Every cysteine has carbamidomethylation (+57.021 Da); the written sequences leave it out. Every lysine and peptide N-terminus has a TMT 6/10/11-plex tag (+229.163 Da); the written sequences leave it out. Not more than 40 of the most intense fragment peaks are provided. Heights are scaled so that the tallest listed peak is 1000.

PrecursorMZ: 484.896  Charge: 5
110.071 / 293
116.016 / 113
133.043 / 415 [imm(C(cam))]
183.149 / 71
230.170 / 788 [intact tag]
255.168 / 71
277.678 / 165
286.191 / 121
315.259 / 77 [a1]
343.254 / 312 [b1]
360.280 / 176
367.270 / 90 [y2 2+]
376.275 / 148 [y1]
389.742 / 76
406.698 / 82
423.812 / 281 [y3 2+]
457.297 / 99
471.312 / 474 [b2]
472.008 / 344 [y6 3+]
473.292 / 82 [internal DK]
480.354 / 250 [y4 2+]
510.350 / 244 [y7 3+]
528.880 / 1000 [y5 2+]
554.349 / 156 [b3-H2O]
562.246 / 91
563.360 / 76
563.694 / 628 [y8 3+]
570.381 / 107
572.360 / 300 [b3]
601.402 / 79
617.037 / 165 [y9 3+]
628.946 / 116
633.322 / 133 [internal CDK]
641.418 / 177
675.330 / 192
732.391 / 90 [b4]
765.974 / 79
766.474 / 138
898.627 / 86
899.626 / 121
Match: LQTCCDKPLLKK
Estimated confidence: 99%
Close rivals: none
Chemical formula: C96[13C]16H194N22[15N]4O27S2; Theoretical neutral mass: 2419.4466 Da; Explained intensity: 70%; Protein match: Albumin (Alb, P07724); Location: 299-310

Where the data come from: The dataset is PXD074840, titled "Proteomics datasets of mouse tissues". Organism: Mus musculus. Sample details: strain: C57BL/6N; sex: male and female mixed in TMT set. enzyme=trypsin. Spectra were acquired by HCD fragmentation; the instrument was Orbitrap Exploris 240.